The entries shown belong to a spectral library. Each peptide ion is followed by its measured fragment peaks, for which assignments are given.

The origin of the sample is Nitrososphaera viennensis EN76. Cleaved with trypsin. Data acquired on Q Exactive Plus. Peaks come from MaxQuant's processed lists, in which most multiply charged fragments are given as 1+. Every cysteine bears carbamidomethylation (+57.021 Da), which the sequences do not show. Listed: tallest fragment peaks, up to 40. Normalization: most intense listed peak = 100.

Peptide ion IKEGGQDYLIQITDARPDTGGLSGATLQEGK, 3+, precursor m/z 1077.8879
mz = 242.186 | intensity = 6 | ann = b2
mz = 258.109 | intensity = 3 | ann = int. QE
mz = 286.139 | intensity = 3
mz = 315.166 | intensity = 4 | ann = y3-H2O
mz = 333.176 | intensity = 4 | ann = y3
mz = 343.162 | intensity = 1
mz = 371.230 | intensity = 6 | ann = b3
mz = 443.225 | intensity = 2 | ann = y4-H2O
mz = 444.212 | intensity = 3 | ann = y4-NH3
mz = 461.235 | intensity = 4 | ann = y4
mz = 574.317 | intensity = 2 | ann = y5
mz = 675.366 | intensity = 3 | ann = y6
mz = 708.343 | intensity = 4
mz = 728.355 | intensity = 5 | ann = b7
mz = 803.426 | intensity = 1 | ann = y8
mz = 891.421 | intensity = 3 | ann = b8
mz = 1004.500 | intensity = 6 | ann = b9
mz = 1007.511 | intensity = 2 | ann = b18 2+
mz = 1049.531 | intensity = 1 | ann = b19-NH3 2+
mz = 1117.585 | intensity = 7 | ann = b10
mz = 1218.630 | intensity = 6 | ann = y13
mz = 1245.650 | intensity = 2 | ann = b11
mz = 1487.722 | intensity = 2
mz = 1574.803 | intensity = 8 | ann = b14
mz = 1657.849 | intensity = 24 | ann = y17
mz = 1873.920 | intensity = 2 | ann = y19
mz = 1987.010 | intensity = 3 | ann = y20
mz = 2115.064 | intensity = 11 | ann = b19
mz = 2228.140 | intensity = 10 | ann = y22
mz = 2341.242 | intensity = 7 | ann = y23
mz = 2504.301 | intensity = 12 | ann = y24
mz = 2618.322 | intensity = 6
mz = 2804.422 | intensity = 4 | ann = y27
mz = 2860.425 | intensity = 19
mz = 2971.445 | intensity = 1
mz = 2990.469 | intensity = 18 | ann = y29
mz = 3118.573 | intensity = 5 | ann = y30
mz = 3213.634 | intensity = 6
mz = 3230.650 | intensity = 47
mz = 3232.594 | intensity = 100
ID confidence: 99%

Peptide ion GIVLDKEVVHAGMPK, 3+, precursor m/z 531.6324
mz = 110.072 | intensity = 19 | ann = Imm-H
mz = 129.102 | intensity = 34 | ann = y1-H2O
mz = 130.086 | intensity = 4 | ann = y1-NH3
mz = 143.118 | intensity = 100 | ann = a2
mz = 147.113 | intensity = 7 | ann = y1
mz = 171.113 | intensity = 42 | ann = b2
mz = 185.165 | intensity = 15 | ann = int. IV-CO
mz = 213.160 | intensity = 8 | ann = int. IV
mz = 225.160 | intensity = 6
mz = 226.118 | intensity = 5
mz = 226.154 | intensity = 12 | ann = y2-H2O
mz = 244.130 | intensity = 7 | ann = int. DK
mz = 244.166 | intensity = 46 | ann = y2
mz = 270.181 | intensity = 23 | ann = b3
mz = 328.186 | intensity = 5 | ann = int. VLD
mz = 397.165 | intensity = 6 | ann = int. HAGM
mz = 432.229 | intensity = 9 | ann = y4
mz = 456.280 | intensity = 4 | ann = int. VLDK
mz = 472.244 | intensity = 3 | ann = int. DKEV
mz = 486.255 | intensity = 3 | ann = int. LDKE
mz = 503.265 | intensity = 16 | ann = y5
mz = 524.793 | intensity = 3
mz = 585.321 | intensity = 5
mz = 640.324 | intensity = 30 | ann = y6
mz = 684.394 | intensity = 5
mz = 711.894 | intensity = 10 | ann = y13 2+
mz = 712.387 | intensity = 6
mz = 739.393 | intensity = 13 | ann = y7
mz = 755.432 | intensity = 6 | ann = b7
mz = 838.460 | intensity = 16 | ann = y8
mz = 854.496 | intensity = 4 | ann = b8
mz = 949.496 | intensity = 3 | ann = y9-H2O
mz = 953.570 | intensity = 3 | ann = b9
mz = 967.496 | intensity = 22 | ann = y9
mz = 1095.597 | intensity = 10 | ann = y10
mz = 1180.624 | intensity = 3
mz = 1210.617 | intensity = 18 | ann = y11
mz = 1218.685 | intensity = 8 | ann = b12
mz = 1323.706 | intensity = 17 | ann = y12
mz = 1422.766 | intensity = 3 | ann = y13
ID confidence: 99%

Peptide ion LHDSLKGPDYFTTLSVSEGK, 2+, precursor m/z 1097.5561
mz = 204.134 | intensity = 13 | ann = y2
mz = 223.405 | intensity = 5
mz = 234.124 | intensity = 9
mz = 251.150 | intensity = 25 | ann = b2
mz = 315.166 | intensity = 2 | ann = y3-H2O
mz = 329.765 | intensity = 2
mz = 333.179 | intensity = 2 | ann = y3
mz = 366.176 | intensity = 17 | ann = b3
mz = 407.826 | intensity = 2
mz = 420.208 | intensity = 33 | ann = y4
mz = 435.199 | intensity = 5 | ann = b4-H2O
mz = 453.210 | intensity = 17 | ann = b4
mz = 519.276 | intensity = 4 | ann = y5
mz = 538.297 | intensity = 10 | ann = a5
mz = 548.281 | intensity = 14 | ann = b5-H2O
mz = 566.292 | intensity = 30 | ann = b5
mz = 581.305 | intensity = 2
mz = 606.309 | intensity = 23 | ann = y6
mz = 676.382 | intensity = 3 | ann = b6-H2O
mz = 694.386 | intensity = 17 | ann = b6
mz = 719.388 | intensity = 4 | ann = y7
mz = 751.406 | intensity = 14 | ann = b7
mz = 820.431 | intensity = 4 | ann = y8
mz = 921.487 | intensity = 3 | ann = y9
mz = 963.499 | intensity = 3 | ann = b9
mz = 972.986 | intensity = 2
mz = 977.983 | intensity = 2
mz = 1068.541 | intensity = 2 | ann = y10
mz = 1089.046 | intensity = 4 | ann = prec-NH3 2+
mz = 1231.611 | intensity = 9 | ann = y11
mz = 1273.616 | intensity = 2 | ann = b11
mz = 1443.694 | intensity = 18 | ann = y13
mz = 1500.717 | intensity = 55 | ann = y14
mz = 1588.803 | intensity = 4 | ann = b14
mz = 1628.831 | intensity = 5 | ann = y15
mz = 1629.817 | intensity = 6
mz = 1774.871 | intensity = 3 | ann = b16
mz = 1775.911 | intensity = 4
mz = 1943.987 | intensity = 4
mz = 2194.115 | intensity = 100
ID confidence: 99%

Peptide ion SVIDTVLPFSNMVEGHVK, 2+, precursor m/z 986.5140
mz = 159.113 | intensity = 8 | ann = a2
mz = 187.108 | intensity = 10 | ann = b2
mz = 201.123 | intensity = 3 | ann = int. TV
mz = 217.082 | intensity = 3 | ann = int. DT
mz = 229.118 | intensity = 2 | ann = int. ID
mz = 246.126 | intensity = 3
mz = 282.181 | intensity = 3 | ann = b3-H2O
mz = 298.140 | intensity = 6 | ann = int. DTV-H2O
mz = 300.191 | intensity = 4 | ann = b3
mz = 312.155 | intensity = 6 | ann = int. IDT-H2O
mz = 316.151 | intensity = 4 | ann = int. DTV
mz = 330.165 | intensity = 5 | ann = int. IDT
mz = 383.234 | intensity = 3
mz = 385.171 | intensity = 4
mz = 411.223 | intensity = 5
mz = 415.219 | intensity = 5 | ann = b4
mz = 429.234 | intensity = 5 | ann = int. VIDT
mz = 440.262 | intensity = 7 | ann = y4
mz = 466.229 | intensity = 4
mz = 480.246 | intensity = 9
mz = 484.238 | intensity = 6
mz = 498.256 | intensity = 16 | ann = b5-H2O
mz = 516.266 | intensity = 11 | ann = b5
mz = 569.307 | intensity = 9 | ann = y5
mz = 579.312 | intensity = 11
mz = 597.324 | intensity = 17 | ann = b6-H2O
mz = 615.334 | intensity = 6 | ann = b6
mz = 668.373 | intensity = 3 | ann = y6
mz = 710.412 | intensity = 2 | ann = b7-H2O
mz = 999.434 | intensity = 5
mz = 1000.470 | intensity = 7
mz = 1098.504 | intensity = 8
mz = 1147.555 | intensity = 3 | ann = y10
mz = 1211.585 | intensity = 3
mz = 1227.587 | intensity = 2 | ann = y11-NH3
mz = 1244.609 | intensity = 100 | ann = y11
mz = 1357.694 | intensity = 36 | ann = y12
mz = 1456.762 | intensity = 6 | ann = y13
mz = 1557.804 | intensity = 3 | ann = y14
mz = 1672.838 | intensity = 5 | ann = y15
ID confidence: 99%